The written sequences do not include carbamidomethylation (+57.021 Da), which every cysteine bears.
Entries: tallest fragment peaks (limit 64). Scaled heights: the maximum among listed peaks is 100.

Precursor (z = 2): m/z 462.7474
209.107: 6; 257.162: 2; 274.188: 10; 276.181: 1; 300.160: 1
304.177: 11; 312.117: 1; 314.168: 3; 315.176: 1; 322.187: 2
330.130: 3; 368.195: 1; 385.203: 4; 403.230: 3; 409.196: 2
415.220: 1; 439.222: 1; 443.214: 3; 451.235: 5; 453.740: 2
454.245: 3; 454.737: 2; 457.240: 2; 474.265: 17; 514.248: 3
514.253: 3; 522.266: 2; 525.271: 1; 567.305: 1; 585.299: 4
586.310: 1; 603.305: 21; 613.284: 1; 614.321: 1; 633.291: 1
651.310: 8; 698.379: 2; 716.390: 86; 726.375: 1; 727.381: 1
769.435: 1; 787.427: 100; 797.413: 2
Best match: HALEAEVR (85%); or HAIEAEVR (15%)
These differ only by I and L, which have the same mass.
Chemical formula: C39H65N13O13
Precursor mass error: -2.4 ppm
Bond coverage: 6 of 7
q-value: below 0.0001
Precursor neutral mass: 923.480 Da
Order taken from the database: V7-R8
Peak assignments (first sequence): b2 = 209.107 | y2-17 = 257.162 | y2 = 274.188 | b3-18 = 304.177 | internal EAE-18 = 312.117 | b3 = 322.187 | internal EAE = 330.130 | y3 = 403.230 | internal LEAE = 443.214 | b4 = 451.235 | parent-18^2 = 453.740 | parent-18^2 isotope = 454.245 | y4-17 = 457.240 | y4 = 474.265 | b5 = 522.266 | y5-18 = 585.299 | y5 = 603.305 | b6-18 = 633.291 | b6 = 651.310 | y6-18 = 698.379 | y6 = 716.390 | y7-18 = 769.435 | y7 = 787.427

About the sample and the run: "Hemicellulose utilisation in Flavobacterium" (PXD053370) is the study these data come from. The sample comes from Flavobacterium sp. F52. Sample details: strain: DSM2064 (UW101); material: whole cells; medium: minimal A medium with xyloglucan. Proteolysis: trypsin. Data acquired on Orbitrap Fusion.